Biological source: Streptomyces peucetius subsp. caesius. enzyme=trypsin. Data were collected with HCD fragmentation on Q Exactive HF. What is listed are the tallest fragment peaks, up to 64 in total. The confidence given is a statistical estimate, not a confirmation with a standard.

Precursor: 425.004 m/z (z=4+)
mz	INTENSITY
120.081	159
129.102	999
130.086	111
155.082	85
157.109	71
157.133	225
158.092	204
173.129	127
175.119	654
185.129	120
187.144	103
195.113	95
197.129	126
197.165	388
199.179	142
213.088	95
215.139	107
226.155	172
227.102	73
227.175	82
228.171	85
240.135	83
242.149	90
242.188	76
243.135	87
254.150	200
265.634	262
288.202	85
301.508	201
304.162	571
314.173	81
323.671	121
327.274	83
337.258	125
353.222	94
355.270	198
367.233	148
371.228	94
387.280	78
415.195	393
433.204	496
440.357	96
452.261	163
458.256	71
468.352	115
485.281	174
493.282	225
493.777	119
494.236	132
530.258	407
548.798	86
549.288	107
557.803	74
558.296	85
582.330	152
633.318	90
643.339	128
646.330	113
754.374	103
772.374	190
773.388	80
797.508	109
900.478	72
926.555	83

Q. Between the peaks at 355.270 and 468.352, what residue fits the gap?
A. A residue mass of 113.084, that of leucine or isoleucine (L/I), matches the observed gap of 113.082.

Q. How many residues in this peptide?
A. The peptide is 14 residues long.

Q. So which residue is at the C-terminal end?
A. The residue is arginine (R).

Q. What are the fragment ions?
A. 175.119: y1 +R | 304.162: y2 +E | 433.204: y3 +E | 530.258: y4 +P | 265.634: y4++ | 643.339: y5 +L | 772.374: y6 +E | 900.478: y7 +K | 242.188: b2 +KI | 355.270: b3 +I | 468.352: b4 +L | 797.508: b7 +ETV | 157.109: y1-H2O | 158.092: y1-NH3 | 415.195: y3-H2O | 754.374: y6-H2O | 337.258: b3-H2O | 327.274: a3 | 440.357: a4 | 371.228: int KEL

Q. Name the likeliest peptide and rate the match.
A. KIILETVKELPEER
Conf.: 99%

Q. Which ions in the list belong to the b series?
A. b2, b3, b4 and b7.